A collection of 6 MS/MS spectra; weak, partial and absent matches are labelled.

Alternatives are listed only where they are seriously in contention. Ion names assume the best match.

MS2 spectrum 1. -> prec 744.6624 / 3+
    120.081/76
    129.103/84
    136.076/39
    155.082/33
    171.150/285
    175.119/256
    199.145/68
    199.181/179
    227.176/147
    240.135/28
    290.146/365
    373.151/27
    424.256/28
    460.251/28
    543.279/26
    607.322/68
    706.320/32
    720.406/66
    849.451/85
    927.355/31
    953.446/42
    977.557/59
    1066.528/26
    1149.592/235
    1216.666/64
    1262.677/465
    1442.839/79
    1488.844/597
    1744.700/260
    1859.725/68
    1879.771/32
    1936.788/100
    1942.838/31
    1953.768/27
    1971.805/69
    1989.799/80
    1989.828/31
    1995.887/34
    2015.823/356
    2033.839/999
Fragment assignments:
175.119,y1
290.146,y2
706.320,y6
1879.771,y15
1936.788,y16
2033.839,y17
199.145,b2
1942.838,b17
2015.823,y17-H2O
171.150,a2
155.082,internal-PG
136.076,Imm-Y
Ranked matches:
* VVPGTNYNLEIQC(+57.02)GMIDDR plus a calcium ion in place of two protons (+37.947 Da), site not determined (low, 40%)
* other (low, 60%)

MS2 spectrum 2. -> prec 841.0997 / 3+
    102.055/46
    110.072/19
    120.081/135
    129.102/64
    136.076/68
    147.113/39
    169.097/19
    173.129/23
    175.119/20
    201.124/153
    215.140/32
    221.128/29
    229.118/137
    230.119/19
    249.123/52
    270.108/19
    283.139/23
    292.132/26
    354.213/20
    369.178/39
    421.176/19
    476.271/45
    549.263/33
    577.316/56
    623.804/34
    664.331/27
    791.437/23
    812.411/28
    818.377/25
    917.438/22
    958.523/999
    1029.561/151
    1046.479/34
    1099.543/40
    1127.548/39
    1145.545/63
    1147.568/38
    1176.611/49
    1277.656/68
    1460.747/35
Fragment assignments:
147.113,y1
476.271,y4
577.316,y5
958.523,y9
1029.561,y10
1176.611,y11
1277.656,y12
229.118,b2
1046.479,b10
1145.545,b11
129.102,y1-H2O
369.178,b4-H2O
1127.548,b11-H2O
664.331,b13-H2O++
201.124,a2
169.097,internal-AP
221.128,internal-TF-CO
249.123,internal-TF
270.108,internal-PGD
283.139,internal-PAN
292.132,internal-M(+31.99)K
421.176,internal-TGVM(+31.99)
102.055,Imm-E
120.081,Imm-F
Ranked matches:
* VETGVM(+31.99)KPGDVVTFAPANVTTEVK (very low, 35%)
* other (medium, 65%)

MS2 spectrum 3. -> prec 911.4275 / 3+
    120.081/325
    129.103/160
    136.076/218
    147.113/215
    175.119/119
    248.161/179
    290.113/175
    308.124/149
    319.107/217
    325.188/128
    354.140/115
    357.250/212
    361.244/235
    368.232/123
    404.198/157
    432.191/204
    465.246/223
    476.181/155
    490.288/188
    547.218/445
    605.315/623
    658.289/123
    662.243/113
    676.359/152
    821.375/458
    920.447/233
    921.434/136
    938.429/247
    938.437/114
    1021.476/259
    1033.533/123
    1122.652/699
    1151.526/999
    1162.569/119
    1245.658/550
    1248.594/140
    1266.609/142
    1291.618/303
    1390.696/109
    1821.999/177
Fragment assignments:
147.113,y1
248.161,y2
361.244,y3
490.288,y4
605.315,y5
1151.526,y10
938.437,b9
1266.609,b12
129.103,y1-H2O
354.140,b4-NH3
658.289,b7-H2O
1021.476,b10-H2O
1248.594,b12-H2O
325.188,internal-PVQ
476.181,internal-PVQC(+47.98)
547.218,internal-PVQC(+47.98)A
662.243,internal-PVQC(+47.98)AD
120.081,Imm-F
136.076,Imm-Y
Ranked matches:
* QGGQFGTYVTNLSEVPVQC(+47.98)ADEITK (low, 40%)
* other (low, 60%)

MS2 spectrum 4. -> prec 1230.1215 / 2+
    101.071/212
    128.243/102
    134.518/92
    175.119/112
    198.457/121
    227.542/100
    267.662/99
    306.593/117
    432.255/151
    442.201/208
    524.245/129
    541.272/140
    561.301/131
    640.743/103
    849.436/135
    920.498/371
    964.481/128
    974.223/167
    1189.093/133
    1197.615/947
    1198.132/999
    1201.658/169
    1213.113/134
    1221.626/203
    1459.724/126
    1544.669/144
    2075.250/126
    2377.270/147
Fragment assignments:
175.119,y1
432.255,y3
561.301,y4
1201.658,y10
442.201,b4
541.272,b5
524.245,b5-NH3
1197.615,prec-CH4SO++
101.071,Imm-Q
Ranked matches:
* NAQQVM(+15.99)LQAQEATQQLVEKER as its M+1 isotope (fairly high, 85%)
* other (very low, 15%)
Modifications: oxidation on M6
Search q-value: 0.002
Order not shown by the fragments: N1-Q4, M6-E11, A12-V17, K19-E20

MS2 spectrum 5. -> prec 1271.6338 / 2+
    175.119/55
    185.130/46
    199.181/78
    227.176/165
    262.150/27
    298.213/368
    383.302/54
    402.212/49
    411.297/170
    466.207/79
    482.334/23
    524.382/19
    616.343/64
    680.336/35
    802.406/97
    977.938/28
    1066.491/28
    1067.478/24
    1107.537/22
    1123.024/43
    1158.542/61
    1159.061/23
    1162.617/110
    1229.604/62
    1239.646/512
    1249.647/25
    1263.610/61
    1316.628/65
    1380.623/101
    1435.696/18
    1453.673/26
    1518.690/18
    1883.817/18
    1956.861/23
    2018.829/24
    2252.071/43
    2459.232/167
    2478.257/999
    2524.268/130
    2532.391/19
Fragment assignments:
175.119,y1
262.150,y2
466.207,y4
680.336,y6
1107.537,y10
1380.623,y13
1066.491,y20++
1123.024,y21++
1158.542,y22++
227.176,b2
298.213,b3
411.297,b4
524.382,b5
1162.617,b11
1249.647,b12
1435.696,b14
616.343,y6-CH4SO
802.406,y8-CH4SO
1229.604,y12-CH4SO
2252.071,y22-CH4SO
199.181,a2
383.302,a4
Ranked matches:
* LIALLAN(-17.03)GEFHSGEQLGETLGM(+15.99)SR (very low, 35%)
* other (medium, 65%)

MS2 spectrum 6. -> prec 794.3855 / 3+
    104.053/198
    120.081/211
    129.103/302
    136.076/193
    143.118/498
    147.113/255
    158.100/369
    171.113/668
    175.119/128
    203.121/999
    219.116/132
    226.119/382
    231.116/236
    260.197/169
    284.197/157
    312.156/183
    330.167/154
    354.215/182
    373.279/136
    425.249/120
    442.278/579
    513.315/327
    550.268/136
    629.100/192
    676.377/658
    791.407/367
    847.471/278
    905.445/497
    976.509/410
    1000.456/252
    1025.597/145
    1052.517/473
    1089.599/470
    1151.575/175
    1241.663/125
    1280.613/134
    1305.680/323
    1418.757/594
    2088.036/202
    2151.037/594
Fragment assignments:
175.119,y1
442.278,y4
513.315,y5
676.377,y6
791.407,y7
905.445,y8
1052.517,y9
1151.575,y10
2151.037,y18
231.116,b2
425.249,y4-NH3
203.121,a2
143.118,internal-LG-CO
171.113,internal-LG
226.119,internal-PQ
354.215,internal-PQK
104.053,Imm-M
120.081,Imm-F
136.076,Imm-Y
Ranked matches:
* MVPQKPM(+15.99)C(+71.04)VEVFNDYAPLGR (medium, 65%)
* other (very low, 35%)

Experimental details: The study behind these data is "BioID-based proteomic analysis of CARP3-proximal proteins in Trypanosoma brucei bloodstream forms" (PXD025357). The sample material stems from Trypanosoma brucei. For digestion, trypsin was used. Instrument | Q Exactive. These are deconvoluted peaks, so an ion of higher charge, the precursor included, can appear at its 1+ m/z.